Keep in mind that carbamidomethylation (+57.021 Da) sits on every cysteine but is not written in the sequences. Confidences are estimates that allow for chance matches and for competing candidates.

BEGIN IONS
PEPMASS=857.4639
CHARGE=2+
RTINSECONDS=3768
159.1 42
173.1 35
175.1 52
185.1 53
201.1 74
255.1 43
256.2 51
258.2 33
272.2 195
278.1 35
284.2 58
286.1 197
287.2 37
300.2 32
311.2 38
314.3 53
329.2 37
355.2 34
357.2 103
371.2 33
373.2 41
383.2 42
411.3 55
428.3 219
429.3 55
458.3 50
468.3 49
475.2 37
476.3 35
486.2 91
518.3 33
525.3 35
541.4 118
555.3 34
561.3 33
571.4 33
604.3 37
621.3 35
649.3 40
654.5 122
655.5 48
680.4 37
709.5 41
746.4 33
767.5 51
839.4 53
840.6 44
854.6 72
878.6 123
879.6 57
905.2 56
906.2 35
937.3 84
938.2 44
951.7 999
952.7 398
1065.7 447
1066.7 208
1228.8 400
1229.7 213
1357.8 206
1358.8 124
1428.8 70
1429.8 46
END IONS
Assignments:
173.1	b2
175.1	y1
255.1	y2-NH3
258.2	a3
272.2	y2
286.1	b3
329.2	a4
357.2	b4
371.2	y3
411.3	y4-NH3
428.3	y4
429.3	y4 13C
458.3	a5
468.3	b5-H2O
486.2	b5
541.4	y5
621.3	a6
649.3	b6
654.5	y6
655.5	y6 13C
746.4	b7-NH3
767.5	y7
854.6	y8
951.7	y9
952.7	y9 13C
1065.7	y10
1066.7	y10 13C
1228.8	y11
1229.7	y11 13C
1357.8	y12
1358.8	y12 13C
1428.8	y13
1429.8	y13 13C
Proposed sequence: GDLAEYNPSLLIGVPR (near certain)
PTMs: none
Formula: C77H124N20O24
Theoretical neutral mass: 1712.9097 Da
Matched intensity: 77%
Backbone bonds with an ion: 14 of 15
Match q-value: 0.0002

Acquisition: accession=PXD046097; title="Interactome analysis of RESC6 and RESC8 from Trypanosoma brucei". Sample: Trypanosoma brucei. Recorded for this sample: strain: procyclic form 29-13; material: mitochondrial extract; extract: streptavidin pulldown of biotinylated proteins; genotype: RESC6-TurboID, RESC14 RNAi. Digested with trypsin. Setup: Orbitrap Fusion Lumos, HCD. The fragment scans are low resolution (about ±0.5 m/z).